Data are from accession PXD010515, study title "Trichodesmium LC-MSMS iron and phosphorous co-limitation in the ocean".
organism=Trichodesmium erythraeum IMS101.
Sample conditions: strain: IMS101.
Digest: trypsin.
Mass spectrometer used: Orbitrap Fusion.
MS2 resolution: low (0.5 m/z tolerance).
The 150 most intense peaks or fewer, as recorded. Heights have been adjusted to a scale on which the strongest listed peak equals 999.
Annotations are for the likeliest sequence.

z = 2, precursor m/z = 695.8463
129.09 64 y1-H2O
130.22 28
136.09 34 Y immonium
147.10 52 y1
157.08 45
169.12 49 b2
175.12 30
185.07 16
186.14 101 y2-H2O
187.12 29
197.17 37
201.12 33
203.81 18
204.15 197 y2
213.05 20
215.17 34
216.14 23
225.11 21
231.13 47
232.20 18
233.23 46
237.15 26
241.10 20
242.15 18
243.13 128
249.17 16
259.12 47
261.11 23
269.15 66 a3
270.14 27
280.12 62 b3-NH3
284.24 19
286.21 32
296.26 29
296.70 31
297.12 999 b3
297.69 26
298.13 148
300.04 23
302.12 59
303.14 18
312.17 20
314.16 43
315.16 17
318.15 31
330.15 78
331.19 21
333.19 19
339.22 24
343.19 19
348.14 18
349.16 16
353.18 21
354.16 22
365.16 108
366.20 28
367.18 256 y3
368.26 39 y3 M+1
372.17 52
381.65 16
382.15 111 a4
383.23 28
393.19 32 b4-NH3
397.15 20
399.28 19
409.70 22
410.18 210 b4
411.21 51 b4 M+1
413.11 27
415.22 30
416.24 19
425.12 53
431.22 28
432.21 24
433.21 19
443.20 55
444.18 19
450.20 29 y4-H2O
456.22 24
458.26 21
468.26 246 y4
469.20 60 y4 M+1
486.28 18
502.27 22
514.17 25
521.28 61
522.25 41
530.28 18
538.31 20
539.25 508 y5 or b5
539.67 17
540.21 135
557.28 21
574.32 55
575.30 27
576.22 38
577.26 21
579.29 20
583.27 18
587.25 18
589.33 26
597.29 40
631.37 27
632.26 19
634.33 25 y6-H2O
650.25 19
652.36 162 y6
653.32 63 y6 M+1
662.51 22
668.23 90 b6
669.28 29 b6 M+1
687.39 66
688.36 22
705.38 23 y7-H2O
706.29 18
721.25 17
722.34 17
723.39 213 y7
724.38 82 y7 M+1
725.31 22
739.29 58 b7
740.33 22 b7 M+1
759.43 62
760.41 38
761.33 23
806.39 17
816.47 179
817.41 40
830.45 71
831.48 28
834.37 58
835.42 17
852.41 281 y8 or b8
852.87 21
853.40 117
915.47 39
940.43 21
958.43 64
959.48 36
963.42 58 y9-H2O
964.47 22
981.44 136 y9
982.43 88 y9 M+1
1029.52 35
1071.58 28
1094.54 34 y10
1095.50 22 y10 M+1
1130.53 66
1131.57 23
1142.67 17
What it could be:
1. [Gln->pyro-Glu]-QGQLEEAIATYGK, probability 99%
PTMs: cyclisation to pyroglutamate on the N-terminus
Precursor mass error: +0.3 ppm
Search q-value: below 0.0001
From protein: TPR repeat (Tery_4723, Q10VN9)
Location: 205-217
Protein's organism: Trichodesmium erythraeum